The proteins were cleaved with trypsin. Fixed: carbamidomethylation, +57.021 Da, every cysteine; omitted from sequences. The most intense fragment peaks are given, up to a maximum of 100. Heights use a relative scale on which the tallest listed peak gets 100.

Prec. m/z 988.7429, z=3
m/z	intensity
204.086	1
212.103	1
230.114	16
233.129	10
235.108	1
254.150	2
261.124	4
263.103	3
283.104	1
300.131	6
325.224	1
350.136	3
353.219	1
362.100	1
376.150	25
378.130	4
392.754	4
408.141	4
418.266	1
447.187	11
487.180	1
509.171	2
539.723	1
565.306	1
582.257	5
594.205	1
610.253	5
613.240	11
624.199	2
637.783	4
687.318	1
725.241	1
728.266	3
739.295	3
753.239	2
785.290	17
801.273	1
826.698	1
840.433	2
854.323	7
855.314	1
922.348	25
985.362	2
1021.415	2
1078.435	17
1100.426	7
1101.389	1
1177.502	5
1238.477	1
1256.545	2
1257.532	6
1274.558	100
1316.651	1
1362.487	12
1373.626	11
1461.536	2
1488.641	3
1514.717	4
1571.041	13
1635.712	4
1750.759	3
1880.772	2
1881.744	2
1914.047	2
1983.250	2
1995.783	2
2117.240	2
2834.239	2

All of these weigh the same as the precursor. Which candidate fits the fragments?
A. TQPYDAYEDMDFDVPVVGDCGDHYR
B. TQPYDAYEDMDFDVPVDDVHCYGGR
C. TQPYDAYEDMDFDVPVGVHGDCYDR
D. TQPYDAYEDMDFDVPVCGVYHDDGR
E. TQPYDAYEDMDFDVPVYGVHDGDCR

Best fit: C

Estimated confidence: very strong, 99%
Peaks accounted for: 212.103 is b2-H2O | 230.114 is b2 | 233.129 is internal PY-CO | 235.108 is internal AY | 254.150 is internal PVG | 261.124 is internal PY | 263.103 is internal DF | 350.136 is internal YDA | 353.219 is internal VPVG | 362.100 is internal DMD | 376.150 is internal PYD | 378.130 is internal DFD | 408.141 is internal YED | 447.187 is internal PYDA | 509.171 is internal DMDF | 539.723 is y9++ | 610.253 is internal PYDAY | 613.240 is y4 | 637.783 is y11++ | 687.318 is y12++ | 728.266 is y5 | 739.295 is internal PYDAYE | 785.290 is y6 | 922.348 is y7 | 1021.415 is y8 | 1078.435 is y9 | 1177.502 is y10 | 1256.545 is y11-H2O | 1257.532 is y11-NH3 | 1274.558 is y11 | 1373.626 is y12 | 1488.641 is y13 | 1635.712 is y14 | 1750.759 is y15